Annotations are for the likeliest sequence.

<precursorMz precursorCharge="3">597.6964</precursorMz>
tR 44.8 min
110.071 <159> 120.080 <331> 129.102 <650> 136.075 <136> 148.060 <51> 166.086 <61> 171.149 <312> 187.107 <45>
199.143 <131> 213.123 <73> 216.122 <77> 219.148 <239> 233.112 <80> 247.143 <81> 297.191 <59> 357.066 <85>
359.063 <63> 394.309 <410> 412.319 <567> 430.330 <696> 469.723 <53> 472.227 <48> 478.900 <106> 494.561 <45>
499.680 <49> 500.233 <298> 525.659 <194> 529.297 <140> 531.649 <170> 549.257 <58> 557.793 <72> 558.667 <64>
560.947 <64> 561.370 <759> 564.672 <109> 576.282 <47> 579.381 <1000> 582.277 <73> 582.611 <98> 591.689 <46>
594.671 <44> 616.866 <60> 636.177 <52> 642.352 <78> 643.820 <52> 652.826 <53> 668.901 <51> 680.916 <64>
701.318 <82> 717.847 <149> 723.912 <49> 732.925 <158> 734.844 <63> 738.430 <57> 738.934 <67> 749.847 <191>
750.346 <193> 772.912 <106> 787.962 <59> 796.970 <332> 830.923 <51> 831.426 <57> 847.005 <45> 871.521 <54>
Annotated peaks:
233.112 → y2 +DV
529.297 → y5 +PAK
871.521 → y8 +TKL
732.925 → y13^2+
796.970 → y14^2+ +K
531.649 → y14^3+
564.672 → y15^3+ +V
199.143 → b2 +VV
723.912 → y13-18^2+
787.962 → y14-18^2+
171.149 → a2
591.689 → p-18^3+
110.071 → imm H
Top candidate: VVKEITIHTKLPAKDV [good]
Molecular formula: C82H143N21O23 | Bond coverage: 6 of 15 | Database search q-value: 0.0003 | Protein: Podocalyxin (PODXL, O00592) | Position in protein: 409-424

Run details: This one is from Homo sapiens. The samples were not digested with a protease. The instrument in this experiment was LTQ Orbitrap; ions were fragmented by HCD.